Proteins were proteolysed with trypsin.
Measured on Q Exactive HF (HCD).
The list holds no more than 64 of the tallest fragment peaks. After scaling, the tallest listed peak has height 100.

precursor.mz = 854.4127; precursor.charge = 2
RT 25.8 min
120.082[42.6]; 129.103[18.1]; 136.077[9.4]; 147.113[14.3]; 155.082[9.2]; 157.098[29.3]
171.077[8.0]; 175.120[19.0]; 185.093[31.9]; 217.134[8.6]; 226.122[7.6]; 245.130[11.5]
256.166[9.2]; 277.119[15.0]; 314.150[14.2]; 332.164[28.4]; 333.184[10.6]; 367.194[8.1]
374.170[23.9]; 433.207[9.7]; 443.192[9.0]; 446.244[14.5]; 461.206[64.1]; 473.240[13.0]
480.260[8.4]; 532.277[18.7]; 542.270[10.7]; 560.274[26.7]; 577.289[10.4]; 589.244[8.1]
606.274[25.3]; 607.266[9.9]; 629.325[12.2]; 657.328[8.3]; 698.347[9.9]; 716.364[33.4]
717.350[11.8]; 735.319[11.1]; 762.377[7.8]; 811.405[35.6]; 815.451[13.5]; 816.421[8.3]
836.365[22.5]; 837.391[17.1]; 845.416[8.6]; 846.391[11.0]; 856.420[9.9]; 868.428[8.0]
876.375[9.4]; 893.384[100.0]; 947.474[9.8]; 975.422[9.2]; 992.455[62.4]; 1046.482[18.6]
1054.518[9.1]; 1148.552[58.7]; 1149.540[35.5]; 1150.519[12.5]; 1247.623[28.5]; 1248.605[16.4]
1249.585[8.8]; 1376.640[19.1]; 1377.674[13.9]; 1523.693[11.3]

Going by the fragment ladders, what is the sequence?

From precursor m/z 854.4127 and charge 2+, the neutral mass comes to 1706.811 Da.

y series, C-terminal residue first, counted from water plus a proton (19.018):
y1 147.113: +128.095 = K
y? 446.244: +299.131 = an unresolved gap
y? 606.274: +160.030 = C(+57.02)
y? 735.319: +129.045 = E
y? 836.365: +101.046 = T
y? 893.384: +57.019 = G
y? 992.455: +99.071 = V
y? 1148.552: +156.097 = a gap consistent with R, or G + V
y? 1247.623: +99.071 = V
End of the y ladder to MH+: 460.20 = an unresolved gap

b ions in order from the N-terminus, measured from a proton (1.007):
b2 185.093: +184.086 = a gap consistent with P + S
b3 332.164: +147.071 = F
b4 461.206: +129.042 = E
b5 560.274: +99.068 = V
b? 716.364: +156.090 = a gap consistent with R, or G + V
b? 815.451: +99.087 = V

These singly charged ions give only part of the sequence: (184.086 Da)FEV(156.090 Da)VGTEC[Carbamidomethyl](299.131 Da)K.

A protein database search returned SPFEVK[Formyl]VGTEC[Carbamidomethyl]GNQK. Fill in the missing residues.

SP accounts for the 184.086 gap (calc. 184.085).
K[Formyl] accounts for the 156.090 gap (calc. 156.090).
GNQ accounts for the 299.131 gap (calc. 299.123).
The peptide's calculated mass is 1706.793 Da.

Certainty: 0.90
Labelled peaks: 120.082 -> imm(F) | 129.103 -> y1-H2O | 147.113 -> y1 | 157.098 -> a2 | 185.093 -> b2 | 217.134 -> internal-PF-CO | 245.130 -> internal-PF | 256.166 -> internal-VK[Formyl] | 277.119 -> internal-FE | 314.150 -> b3-H2O | 332.164 -> b3 | 443.192 -> b4-H2O | 446.244 -> y4 | 461.206 -> b4 | 473.240 -> internal-PFEV | 542.270 -> b5-H2O | 560.274 -> b5 | 589.244 -> y5-NH3 | 606.274 -> y5 | 698.347 -> b6-H2O | 716.364 -> b6 | 735.319 -> y6 | 762.377 -> y13^2 | 815.451 -> b7 | 836.365 -> y7 | 845.416 -> p-H2O^2 | 876.375 -> y8-NH3 | 893.384 -> y8 | 975.422 -> y9-NH3 | 992.455 -> y9 | 1148.552 -> y10 | 1247.623 -> y11 | 1376.640 -> y12 | 1523.693 -> y13